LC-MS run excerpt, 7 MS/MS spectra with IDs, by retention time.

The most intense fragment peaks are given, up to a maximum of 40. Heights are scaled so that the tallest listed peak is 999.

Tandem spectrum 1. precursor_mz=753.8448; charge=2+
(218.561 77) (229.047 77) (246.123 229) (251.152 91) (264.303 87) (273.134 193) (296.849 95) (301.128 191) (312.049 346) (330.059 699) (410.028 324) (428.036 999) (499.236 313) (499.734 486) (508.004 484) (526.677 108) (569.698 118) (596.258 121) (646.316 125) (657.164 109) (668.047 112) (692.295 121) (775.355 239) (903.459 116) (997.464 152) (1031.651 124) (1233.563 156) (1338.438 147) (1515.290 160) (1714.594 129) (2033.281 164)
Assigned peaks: 646.316 (y6), 775.355 (y7 +E), 903.459 (y8 +K), 1233.563 (y12), 246.123 (a2)
Proposed peptide: SWGSDAKEEAEAAR
Chance of being right: 0.90
Alternatives: -
Observed mass: 1505.675 Da

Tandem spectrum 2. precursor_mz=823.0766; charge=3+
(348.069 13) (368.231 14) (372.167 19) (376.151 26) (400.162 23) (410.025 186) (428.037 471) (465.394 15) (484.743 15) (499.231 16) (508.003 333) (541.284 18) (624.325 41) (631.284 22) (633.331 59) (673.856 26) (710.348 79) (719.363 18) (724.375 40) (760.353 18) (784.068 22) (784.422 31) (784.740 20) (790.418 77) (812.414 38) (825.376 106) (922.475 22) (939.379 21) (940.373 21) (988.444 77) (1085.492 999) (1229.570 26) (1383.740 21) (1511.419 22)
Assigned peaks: 710.348 (y6), 825.376 (y7 +D), 988.444 (y8 +Y), 1085.492 (y9 +P), 484.743 (b8(2+)), 541.284 (b9(2+) +I), 724.375 (b6-18), 633.331 (b11-18(2+)), 376.151 (internal-PYD)
Proposed peptide: FITDKHPEITTVPYDSYQNAK
Chance of being right: 0.90
Alternatives: -
Observed mass: 2466.208 Da

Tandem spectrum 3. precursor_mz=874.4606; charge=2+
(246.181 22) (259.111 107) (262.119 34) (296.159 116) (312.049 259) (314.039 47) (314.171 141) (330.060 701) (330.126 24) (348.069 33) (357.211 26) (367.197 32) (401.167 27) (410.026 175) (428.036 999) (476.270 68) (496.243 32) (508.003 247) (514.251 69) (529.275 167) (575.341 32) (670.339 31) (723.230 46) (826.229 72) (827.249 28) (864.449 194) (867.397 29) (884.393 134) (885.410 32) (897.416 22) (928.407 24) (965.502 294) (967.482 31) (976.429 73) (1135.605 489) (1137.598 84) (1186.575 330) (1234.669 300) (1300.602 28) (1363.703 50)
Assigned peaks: 246.181 (y2 +VK), 476.270 (y4 +TE), 575.341 (y5 +V), 864.449 (y8 +GMT), 965.502 (y9 +T), 1135.605 (y11 +GI), 1234.669 (y12 +V), 1363.703 (y13 +E), 314.171 (b3 +EAL), 514.251 (b5 +AE), 670.339 (b7 +VG), 357.211 (y3-18), 296.159 (b3-18), 367.197 (b4-18), 496.243 (b5-18)
Proposed peptide: EALAEVGITGMTVTEVK
Chance of being right: 0.99
Alternatives: -
Observed mass: 1746.907 Da

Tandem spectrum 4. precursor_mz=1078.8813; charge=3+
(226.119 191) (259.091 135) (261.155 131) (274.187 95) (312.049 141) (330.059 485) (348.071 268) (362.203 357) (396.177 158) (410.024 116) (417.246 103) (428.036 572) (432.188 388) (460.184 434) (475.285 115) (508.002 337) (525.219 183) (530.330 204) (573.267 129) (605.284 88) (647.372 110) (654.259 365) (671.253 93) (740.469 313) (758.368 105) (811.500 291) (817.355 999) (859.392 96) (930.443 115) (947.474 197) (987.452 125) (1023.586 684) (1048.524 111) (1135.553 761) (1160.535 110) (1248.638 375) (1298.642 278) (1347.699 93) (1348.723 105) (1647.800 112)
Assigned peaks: 261.155 (y2 +NK), 362.203 (y3 +T), 475.285 (y4 +L), 647.372 (y6 +TA), 947.474 (y9 +DNA), 1048.524 (y10 +T), 1135.553 (y11 +S), 1248.638 (y12 +L), 1347.699 (y13 +V), 930.443 (y9-17), 460.184 (b4-17), 573.267 (b5-17), 859.392 (b8-17), 987.452 (b9-18)
Proposed peptide: QQGYLANTEASGAQNIQLVLSTDNATALTNK
Chance of being right: 0.90
Alternatives: -
Observed mass: 3233.622 Da

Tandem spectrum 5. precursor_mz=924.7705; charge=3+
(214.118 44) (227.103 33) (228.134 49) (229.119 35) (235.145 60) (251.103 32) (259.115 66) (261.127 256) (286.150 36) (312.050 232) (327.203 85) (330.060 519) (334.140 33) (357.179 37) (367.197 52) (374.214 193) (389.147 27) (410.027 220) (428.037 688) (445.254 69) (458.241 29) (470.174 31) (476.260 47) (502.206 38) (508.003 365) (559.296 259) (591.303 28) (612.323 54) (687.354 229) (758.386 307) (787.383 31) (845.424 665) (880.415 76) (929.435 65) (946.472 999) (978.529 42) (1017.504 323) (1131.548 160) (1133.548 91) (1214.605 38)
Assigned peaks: 374.214 (y3 +AQR), 445.254 (y4 +A), 559.296 (y5 +N), 687.354 (y6 +Q), 758.386 (y7 +A), 845.424 (y8 +S), 946.472 (y9 +T), 1017.504 (y10 +A), 1131.548 (y11 +N), 251.103 (b2 +YS), 880.415 (b8), 286.150 (y2-17), 929.435 (y9-17), 334.140 (b3-18), 214.118 (internal-NV), 228.134 (internal-LN), 229.119 (internal-LD), 327.203 (internal-LNV), 458.241 (internal-MLNV)
Proposed peptide: YSTAMLNVISEGLDM[+15.9949]NATSAQNAAQR
Chance of being right: 0.85
Alternatives: something else - 0.15
Observed mass: 2771.290 Da

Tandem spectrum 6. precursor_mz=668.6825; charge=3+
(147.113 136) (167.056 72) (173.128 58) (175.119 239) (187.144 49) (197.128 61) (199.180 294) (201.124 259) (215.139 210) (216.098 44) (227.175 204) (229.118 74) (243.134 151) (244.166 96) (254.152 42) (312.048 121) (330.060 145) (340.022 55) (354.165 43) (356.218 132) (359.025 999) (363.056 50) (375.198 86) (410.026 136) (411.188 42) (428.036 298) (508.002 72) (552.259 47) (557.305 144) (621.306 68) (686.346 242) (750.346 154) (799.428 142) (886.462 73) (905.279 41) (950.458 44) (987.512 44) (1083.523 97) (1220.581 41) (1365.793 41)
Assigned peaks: 175.119 (y1 +R), 375.198 (y3 +AE), 621.306 (y5 +M[+15.9949]V), 750.346 (y6 +E), 950.458 (y8 +SL), 227.175 (b2 +IL), 356.218 (b3 +E), 557.305 (y5-64), 686.346 (y6-64), 799.428 (y7-64), 886.462 (y8-64), 987.512 (y9-64), 199.180 (a2)
Proposed peptide: ILEIEGIANTSLEM[+15.9949]VAER
Chance of being right: 0.90
Alternatives: -
Observed mass: 2003.026 Da

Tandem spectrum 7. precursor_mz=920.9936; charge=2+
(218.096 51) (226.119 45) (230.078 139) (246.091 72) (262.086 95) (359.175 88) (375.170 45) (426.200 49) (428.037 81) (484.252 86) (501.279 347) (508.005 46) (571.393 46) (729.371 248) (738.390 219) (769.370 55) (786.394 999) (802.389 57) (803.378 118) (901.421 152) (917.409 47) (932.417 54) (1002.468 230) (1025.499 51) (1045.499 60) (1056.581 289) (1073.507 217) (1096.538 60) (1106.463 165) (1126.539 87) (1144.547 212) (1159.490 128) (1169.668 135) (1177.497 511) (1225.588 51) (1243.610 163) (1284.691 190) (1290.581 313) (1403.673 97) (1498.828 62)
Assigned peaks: 571.393 (y5), 1056.581 (y10), 1169.668 (y11 +L), 1284.691 (y12 +D), 1498.828 (y14 +TL), 230.078 (b2 +DN), 426.200 (b4-18)
Proposed peptide: DNITLDLGNNAEAVILR
Chance of being right: 0.90
Alternatives: -
Observed mass: 1839.973 Da

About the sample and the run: The enzyme used for digestion was trypsin.